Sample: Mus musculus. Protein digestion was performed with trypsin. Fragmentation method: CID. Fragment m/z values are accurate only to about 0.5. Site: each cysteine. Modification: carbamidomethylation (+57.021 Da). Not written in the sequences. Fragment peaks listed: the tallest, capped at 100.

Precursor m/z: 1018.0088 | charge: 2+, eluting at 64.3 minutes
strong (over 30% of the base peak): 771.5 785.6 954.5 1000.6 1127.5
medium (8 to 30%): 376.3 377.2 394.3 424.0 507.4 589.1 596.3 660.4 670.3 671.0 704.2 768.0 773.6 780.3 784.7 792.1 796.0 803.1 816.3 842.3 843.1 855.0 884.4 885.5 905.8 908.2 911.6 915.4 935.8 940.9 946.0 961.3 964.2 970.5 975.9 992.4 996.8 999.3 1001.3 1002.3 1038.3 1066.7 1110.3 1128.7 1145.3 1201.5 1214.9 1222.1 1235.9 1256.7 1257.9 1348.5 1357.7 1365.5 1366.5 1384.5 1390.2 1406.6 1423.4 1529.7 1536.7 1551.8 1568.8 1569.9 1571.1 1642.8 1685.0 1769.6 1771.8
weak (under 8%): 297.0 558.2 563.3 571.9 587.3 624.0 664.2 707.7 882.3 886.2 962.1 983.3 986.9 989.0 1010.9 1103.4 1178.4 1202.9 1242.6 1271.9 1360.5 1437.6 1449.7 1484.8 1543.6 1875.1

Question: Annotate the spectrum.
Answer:
m/z 394.3: y3
m/z 507.4: y4
m/z 771.5: y6
m/z 1127.5: y9
m/z 1256.7: y10
m/z 1357.7: y11
m/z 1568.8: y13
m/z 1365.5: b12
m/z 377.2: y3-NH3
m/z 1551.8: y13-NH3
m/z 1348.5: b12-NH3
m/z 1128.7: y9 13C
m/z 1366.5: b12 13C
m/z 1569.9: y13 13C

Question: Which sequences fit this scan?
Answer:
  GFFDPNTEENLTYLQLK(+6) (99%)

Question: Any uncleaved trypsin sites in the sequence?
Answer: There are none.